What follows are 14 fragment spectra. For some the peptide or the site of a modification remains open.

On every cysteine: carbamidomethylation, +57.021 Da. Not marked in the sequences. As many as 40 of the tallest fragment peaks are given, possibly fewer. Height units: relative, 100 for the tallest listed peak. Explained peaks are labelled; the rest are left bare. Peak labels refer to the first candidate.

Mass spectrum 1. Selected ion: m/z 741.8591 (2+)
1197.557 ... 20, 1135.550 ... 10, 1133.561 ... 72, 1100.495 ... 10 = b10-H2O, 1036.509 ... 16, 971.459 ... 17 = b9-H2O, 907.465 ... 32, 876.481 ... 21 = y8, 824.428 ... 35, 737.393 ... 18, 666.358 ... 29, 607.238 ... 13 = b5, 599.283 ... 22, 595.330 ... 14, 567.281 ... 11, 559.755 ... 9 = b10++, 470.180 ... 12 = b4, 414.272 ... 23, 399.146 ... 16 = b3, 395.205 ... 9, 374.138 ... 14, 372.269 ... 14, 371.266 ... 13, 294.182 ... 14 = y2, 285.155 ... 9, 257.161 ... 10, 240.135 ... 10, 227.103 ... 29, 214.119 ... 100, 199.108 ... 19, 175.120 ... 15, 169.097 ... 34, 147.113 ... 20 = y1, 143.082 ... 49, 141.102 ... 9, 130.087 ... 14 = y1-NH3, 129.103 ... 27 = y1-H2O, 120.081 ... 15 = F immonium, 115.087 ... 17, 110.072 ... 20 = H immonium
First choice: TCHAHPTLAEAFK - 95%
Theoretical neutral mass: 1481.7085 Da
Matched intensity: 24%
Probably mixed in: AAAAPEM[+15.9949]SAASLYGR (2+, m/z 741.36): 143.082 -> b2; 175.120 -> y1; 214.119 -> b3; 285.155 -> b4; 395.205 -> y3; 666.358 -> y6; 737.393 -> y7; 824.428 -> y8; 1197.557 -> y11

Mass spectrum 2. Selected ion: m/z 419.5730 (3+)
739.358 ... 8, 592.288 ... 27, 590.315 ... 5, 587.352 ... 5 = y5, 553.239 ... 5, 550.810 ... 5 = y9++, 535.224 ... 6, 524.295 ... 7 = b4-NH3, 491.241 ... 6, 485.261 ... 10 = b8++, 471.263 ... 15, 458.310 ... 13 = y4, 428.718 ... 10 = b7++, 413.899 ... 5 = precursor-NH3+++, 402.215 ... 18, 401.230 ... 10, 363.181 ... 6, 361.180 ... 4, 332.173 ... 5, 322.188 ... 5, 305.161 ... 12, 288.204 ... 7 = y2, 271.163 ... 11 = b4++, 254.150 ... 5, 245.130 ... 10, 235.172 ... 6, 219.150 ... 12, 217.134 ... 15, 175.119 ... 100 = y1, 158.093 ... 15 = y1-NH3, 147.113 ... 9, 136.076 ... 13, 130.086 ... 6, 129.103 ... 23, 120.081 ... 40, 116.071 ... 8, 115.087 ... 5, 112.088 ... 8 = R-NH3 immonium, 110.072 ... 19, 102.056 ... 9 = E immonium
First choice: RLRDEEGLIR - 99%
Theoretical neutral mass: 1255.6997 Da
Matched intensity: 40%

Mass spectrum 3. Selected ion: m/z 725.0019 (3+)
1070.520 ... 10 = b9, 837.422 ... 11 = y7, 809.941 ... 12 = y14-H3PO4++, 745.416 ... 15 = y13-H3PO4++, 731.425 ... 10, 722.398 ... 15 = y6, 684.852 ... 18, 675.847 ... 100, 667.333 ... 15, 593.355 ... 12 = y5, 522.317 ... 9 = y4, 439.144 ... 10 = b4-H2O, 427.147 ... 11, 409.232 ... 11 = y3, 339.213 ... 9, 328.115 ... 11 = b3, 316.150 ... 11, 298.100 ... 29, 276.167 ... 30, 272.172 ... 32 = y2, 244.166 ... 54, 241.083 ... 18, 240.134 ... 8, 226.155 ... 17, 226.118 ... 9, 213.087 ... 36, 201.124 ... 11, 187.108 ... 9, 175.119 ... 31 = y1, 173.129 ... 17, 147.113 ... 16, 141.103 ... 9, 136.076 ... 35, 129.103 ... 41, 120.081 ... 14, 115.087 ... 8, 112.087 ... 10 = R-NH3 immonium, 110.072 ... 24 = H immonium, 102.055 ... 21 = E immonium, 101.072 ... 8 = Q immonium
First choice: [-17.0265]-QDTEETVRKS[+79.9663]VDEALHPR - 80%; or [-17.0265]-QDTEET[+79.9663]VRKSVDEALHPR - 15%
The doubt is over which residue is modified.

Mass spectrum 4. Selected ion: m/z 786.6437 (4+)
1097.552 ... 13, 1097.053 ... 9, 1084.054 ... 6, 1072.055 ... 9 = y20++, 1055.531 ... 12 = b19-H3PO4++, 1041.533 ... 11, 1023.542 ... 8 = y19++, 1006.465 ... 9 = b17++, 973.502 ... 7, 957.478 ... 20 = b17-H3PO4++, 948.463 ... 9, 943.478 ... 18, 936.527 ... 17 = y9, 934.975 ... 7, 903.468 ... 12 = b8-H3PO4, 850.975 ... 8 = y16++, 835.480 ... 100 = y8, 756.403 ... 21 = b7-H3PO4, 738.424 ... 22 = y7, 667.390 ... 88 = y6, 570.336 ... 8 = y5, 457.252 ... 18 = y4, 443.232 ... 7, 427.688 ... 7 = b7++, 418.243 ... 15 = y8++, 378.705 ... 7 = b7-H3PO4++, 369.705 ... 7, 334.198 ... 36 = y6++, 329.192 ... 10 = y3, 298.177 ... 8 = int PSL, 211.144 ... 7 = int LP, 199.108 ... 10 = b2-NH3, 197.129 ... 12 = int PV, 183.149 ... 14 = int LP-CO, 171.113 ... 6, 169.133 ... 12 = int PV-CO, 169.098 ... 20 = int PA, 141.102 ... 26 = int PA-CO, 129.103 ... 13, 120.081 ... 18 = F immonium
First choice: KSS[+79.9663]RVTDFPTEDDRPSLPVTPAPIQGPR - 35%; or KS[+79.9663]SRVTDFPTEDDRPSLPVTPAPIQGPR - 30%; or KSSRVT[+79.9663]DFPTEDDRPSLPVTPAPIQGPR - 20%
The doubt is over which residue is modified.

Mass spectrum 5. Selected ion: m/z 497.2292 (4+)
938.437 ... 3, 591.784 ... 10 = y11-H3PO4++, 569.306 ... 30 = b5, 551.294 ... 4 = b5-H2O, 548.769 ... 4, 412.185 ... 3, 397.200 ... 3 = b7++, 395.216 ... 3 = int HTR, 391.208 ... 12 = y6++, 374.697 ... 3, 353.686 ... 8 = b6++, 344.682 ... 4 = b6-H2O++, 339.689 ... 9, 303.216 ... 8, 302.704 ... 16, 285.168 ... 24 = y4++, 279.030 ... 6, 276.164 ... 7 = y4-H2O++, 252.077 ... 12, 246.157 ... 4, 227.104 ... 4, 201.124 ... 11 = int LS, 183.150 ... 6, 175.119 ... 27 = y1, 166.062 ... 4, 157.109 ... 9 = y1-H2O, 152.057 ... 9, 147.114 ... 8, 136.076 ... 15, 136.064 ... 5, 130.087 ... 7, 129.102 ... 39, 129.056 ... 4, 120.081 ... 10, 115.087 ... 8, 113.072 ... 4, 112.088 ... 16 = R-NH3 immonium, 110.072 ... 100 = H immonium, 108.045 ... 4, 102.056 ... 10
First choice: RPLSDHSSTGS[+79.9663]PDHTRR - 55%; or RPLSDHSS[+79.9663]TGSPDHTRR - 20%; or RPLSDHSST[+79.9663]GSPDHTRR - 10%; or RPLSDHS[+79.9663]STGSPDHTRR - 5%
The doubt is over which residue is modified.

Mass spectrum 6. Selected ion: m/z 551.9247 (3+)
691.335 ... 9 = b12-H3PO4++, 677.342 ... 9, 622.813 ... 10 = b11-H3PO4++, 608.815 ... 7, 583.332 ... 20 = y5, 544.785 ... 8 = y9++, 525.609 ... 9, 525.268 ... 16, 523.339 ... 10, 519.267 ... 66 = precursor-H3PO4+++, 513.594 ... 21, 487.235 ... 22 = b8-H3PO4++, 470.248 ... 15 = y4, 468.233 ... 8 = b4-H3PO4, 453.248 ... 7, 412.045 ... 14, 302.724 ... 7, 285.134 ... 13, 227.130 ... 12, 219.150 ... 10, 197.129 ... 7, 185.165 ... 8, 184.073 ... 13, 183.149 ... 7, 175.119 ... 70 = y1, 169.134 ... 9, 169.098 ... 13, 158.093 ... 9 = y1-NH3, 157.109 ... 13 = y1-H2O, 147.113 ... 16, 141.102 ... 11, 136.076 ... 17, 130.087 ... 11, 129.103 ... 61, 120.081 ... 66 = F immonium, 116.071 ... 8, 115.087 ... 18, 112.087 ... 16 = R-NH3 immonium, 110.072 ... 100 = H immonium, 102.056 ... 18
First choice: RQNS[+79.9663]SRFDISAHR - 85%; or RQNSS[+79.9663]RFDISAHR - 5%
The doubt is over which residue is modified.
Theoretical neutral mass: 1652.7533 Da
Matched intensity: 55%

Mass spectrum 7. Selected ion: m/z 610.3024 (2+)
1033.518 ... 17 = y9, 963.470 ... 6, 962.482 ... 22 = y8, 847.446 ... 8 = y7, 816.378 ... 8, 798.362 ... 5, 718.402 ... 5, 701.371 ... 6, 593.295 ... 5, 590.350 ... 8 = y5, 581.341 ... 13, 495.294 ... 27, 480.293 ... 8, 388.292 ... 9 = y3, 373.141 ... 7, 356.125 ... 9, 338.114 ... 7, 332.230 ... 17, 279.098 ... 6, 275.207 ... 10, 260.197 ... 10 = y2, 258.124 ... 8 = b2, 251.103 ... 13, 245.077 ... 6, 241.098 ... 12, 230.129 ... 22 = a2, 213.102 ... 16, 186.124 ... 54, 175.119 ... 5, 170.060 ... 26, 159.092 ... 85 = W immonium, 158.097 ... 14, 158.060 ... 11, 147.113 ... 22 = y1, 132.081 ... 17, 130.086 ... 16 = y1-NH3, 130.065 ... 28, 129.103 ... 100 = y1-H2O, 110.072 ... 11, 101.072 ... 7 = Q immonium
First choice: WADEQSDKIK - 99%
Theoretical neutral mass: 1218.5881 Da
Matched intensity: 49%

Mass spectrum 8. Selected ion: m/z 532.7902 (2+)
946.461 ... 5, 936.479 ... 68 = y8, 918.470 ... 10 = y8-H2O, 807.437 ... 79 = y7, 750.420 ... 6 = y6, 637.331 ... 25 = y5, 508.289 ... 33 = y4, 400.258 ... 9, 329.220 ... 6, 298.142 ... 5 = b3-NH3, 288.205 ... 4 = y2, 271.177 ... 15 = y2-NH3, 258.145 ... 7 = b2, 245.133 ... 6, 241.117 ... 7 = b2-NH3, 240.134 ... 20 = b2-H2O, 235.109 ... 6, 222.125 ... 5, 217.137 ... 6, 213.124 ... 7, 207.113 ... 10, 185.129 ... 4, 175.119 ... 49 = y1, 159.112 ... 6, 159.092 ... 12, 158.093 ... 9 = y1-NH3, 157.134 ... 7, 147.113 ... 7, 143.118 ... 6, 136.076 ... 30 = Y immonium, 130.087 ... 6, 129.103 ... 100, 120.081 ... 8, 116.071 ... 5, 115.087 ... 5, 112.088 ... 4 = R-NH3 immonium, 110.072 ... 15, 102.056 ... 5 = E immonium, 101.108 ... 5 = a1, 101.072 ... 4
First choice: KEGIEGYIR - 99%
Theoretical neutral mass: 1063.5662 Da
Matched intensity: 61%

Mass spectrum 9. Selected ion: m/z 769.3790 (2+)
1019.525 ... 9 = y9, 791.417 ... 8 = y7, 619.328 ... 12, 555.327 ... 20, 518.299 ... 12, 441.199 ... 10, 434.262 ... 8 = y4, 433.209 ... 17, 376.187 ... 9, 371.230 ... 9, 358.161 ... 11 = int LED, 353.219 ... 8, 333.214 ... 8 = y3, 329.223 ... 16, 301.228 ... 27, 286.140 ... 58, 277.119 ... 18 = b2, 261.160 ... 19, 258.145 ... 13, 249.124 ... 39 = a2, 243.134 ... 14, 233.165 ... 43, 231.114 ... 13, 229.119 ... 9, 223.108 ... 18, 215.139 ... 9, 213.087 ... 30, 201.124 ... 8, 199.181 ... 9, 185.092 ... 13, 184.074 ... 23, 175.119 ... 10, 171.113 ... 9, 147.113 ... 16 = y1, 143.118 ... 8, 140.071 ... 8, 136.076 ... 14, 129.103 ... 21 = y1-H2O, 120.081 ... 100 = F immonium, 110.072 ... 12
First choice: EFLEDLEDLTSVK - 90%
Theoretical neutral mass: 1536.7559 Da
Matched intensity: 33%

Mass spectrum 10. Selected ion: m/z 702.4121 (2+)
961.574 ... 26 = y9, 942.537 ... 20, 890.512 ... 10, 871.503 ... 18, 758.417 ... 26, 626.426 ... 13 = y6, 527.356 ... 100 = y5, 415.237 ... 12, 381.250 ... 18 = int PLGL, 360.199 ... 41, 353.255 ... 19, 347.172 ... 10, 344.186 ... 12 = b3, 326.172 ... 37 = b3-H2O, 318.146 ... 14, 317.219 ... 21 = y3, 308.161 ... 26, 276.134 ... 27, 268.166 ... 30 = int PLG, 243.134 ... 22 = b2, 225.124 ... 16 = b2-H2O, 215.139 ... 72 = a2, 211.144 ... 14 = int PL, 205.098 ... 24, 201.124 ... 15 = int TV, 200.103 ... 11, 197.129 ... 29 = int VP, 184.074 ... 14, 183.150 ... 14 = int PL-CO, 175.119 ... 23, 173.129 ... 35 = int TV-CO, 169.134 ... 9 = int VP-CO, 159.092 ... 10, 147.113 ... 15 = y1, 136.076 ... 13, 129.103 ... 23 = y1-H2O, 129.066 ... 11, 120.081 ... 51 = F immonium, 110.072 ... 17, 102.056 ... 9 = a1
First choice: EITVSTFVPLGLK - 99%
Theoretical neutral mass: 1402.8072 Da
Matched intensity: 63%

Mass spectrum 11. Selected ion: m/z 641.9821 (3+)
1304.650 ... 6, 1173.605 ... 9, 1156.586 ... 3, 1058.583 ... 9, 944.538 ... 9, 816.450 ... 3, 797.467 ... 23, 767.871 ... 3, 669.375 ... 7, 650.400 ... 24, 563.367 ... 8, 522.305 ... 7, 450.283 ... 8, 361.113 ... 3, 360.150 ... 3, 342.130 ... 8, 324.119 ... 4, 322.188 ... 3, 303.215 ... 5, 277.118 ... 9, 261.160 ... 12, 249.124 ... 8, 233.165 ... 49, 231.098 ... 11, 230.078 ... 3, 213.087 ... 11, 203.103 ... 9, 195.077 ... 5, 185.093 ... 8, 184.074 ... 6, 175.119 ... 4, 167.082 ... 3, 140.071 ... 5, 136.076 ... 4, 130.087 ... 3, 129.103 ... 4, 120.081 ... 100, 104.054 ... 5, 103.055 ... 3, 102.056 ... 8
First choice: no peptide assigned

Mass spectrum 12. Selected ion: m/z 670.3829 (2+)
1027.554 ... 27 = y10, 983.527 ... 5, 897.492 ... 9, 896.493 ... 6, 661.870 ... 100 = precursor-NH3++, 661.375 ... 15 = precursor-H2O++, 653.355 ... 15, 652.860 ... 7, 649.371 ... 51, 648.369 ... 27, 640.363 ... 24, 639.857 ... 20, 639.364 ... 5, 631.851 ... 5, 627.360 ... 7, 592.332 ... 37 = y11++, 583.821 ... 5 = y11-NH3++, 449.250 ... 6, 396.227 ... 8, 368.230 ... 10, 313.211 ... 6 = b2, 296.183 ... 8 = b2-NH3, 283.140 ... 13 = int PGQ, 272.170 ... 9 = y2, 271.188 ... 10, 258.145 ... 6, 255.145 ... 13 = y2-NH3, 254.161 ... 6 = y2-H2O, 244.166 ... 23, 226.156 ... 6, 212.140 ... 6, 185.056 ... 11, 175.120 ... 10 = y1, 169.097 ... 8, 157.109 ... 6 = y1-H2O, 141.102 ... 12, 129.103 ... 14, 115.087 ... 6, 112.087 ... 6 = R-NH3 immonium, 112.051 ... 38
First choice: RRPGQSAITTPR - 90%
Theoretical neutral mass: 1338.7480 Da
Matched intensity: 43%

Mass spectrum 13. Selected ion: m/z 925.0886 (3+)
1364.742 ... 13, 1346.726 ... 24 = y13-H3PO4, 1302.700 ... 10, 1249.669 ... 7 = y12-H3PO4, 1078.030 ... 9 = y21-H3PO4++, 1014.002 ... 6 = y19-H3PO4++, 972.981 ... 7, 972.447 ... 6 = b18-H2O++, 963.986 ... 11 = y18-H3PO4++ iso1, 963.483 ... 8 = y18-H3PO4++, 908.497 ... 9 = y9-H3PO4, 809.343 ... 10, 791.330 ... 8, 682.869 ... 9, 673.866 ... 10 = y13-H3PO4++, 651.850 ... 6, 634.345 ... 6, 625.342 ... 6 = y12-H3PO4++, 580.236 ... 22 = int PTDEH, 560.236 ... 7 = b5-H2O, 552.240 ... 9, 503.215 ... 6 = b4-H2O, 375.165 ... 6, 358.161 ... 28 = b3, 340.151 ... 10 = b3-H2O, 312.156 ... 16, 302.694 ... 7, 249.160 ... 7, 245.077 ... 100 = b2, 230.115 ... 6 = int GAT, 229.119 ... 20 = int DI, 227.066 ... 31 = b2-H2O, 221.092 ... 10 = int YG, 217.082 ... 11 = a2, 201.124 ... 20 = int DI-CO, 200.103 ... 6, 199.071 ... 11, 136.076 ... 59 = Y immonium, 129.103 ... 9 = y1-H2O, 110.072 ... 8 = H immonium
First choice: EDIYGATPTDEHPPPFPPRPTS[+79.9663]SGK - 35%; or EDIYGATPTDEHPPPFPPRPTSS[+79.9663]GK - 30%; or EDIYGATPTDEHPPPFPPRPT[+79.9663]SSGK - 20%; or something unlisted - 15%
The doubt is over which residue is modified.

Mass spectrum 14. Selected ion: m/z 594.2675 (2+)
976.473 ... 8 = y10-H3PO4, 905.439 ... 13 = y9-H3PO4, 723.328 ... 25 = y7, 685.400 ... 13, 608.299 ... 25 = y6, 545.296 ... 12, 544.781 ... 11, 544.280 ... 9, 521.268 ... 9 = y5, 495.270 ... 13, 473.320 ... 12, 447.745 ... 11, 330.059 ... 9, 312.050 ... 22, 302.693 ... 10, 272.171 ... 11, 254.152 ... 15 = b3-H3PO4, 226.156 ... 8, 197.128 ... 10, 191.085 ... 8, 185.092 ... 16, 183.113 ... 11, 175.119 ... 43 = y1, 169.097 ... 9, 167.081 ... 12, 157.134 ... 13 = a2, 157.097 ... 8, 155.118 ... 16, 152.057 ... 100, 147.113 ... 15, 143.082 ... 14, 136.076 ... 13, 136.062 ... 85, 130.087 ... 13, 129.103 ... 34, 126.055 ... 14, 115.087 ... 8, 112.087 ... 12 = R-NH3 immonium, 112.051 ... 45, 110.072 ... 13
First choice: LAS[+79.9663]LDSSTASR - 99%
Theoretical neutral mass: 1186.5231 Da
Matched intensity: 22%

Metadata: Sample species: Neurospora crassa. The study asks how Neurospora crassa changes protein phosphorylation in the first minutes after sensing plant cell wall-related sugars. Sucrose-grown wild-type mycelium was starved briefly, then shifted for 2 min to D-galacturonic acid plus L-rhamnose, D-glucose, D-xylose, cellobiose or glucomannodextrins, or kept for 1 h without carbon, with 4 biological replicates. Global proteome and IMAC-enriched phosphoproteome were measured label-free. The proteins had been digested by trypsin. MS used: Q Exactive.